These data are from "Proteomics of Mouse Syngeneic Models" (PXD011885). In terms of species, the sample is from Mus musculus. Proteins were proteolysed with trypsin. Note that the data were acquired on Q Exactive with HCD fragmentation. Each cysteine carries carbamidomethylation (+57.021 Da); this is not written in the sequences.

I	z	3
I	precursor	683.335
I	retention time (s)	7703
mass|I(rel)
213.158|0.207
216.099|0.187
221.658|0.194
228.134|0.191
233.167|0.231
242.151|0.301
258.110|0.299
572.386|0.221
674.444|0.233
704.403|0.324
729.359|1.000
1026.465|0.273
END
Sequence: QEMLVQYLQDAYGFSQK, 0.60; or something else, 0.40
Measured neutral mass: 2046.983 Da
Ion assignments:
mz,ion
258.11,b2
729.36,b6
1026.47,y9-NH3
213.16,internal-LV
216.10,internal-SQ
228.13,internal-VQ
242.15,internal-LQ